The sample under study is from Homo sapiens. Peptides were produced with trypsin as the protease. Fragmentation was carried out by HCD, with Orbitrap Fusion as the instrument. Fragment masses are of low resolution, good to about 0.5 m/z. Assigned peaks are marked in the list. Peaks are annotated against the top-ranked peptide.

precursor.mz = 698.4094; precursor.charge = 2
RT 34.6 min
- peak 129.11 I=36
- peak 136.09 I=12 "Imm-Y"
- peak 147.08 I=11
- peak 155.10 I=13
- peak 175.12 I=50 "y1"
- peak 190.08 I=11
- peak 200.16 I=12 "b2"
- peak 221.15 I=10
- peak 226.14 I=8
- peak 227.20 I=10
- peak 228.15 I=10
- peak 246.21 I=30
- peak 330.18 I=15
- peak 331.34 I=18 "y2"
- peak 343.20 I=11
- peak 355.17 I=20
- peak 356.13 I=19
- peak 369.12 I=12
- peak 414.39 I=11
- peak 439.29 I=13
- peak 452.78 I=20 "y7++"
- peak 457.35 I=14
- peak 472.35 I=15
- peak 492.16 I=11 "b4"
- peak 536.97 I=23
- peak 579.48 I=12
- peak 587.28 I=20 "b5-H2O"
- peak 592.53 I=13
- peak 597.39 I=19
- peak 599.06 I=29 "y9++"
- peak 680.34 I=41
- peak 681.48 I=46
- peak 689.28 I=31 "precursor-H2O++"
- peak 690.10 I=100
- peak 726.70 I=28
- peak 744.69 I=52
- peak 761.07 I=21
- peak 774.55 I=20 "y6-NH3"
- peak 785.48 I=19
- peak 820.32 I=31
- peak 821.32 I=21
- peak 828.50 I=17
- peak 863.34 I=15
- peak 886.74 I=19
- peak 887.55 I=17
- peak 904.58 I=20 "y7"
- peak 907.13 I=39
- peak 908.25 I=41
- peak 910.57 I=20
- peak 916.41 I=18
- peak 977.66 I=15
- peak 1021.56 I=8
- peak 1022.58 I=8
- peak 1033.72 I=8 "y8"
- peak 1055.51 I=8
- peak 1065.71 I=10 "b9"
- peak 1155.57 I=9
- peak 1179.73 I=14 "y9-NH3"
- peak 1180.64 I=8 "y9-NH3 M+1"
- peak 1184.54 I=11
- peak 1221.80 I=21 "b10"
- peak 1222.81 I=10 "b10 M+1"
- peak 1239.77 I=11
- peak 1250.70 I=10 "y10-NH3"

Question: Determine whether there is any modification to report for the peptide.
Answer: The answer is no.

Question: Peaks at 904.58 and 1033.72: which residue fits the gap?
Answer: Gap 129.14: glutamate (E), residue mass 129.04.

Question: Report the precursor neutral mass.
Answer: M = (m/z − 1.00728) × 2 = 1394.804 Da.

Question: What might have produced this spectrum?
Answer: KAYELALYLRR
Conf.: near certain, 99%
Other contenders: none close

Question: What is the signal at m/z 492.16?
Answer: Ion b4 is the peak at m/z 492.16: the first 4 residues (KAYE), charge 1+.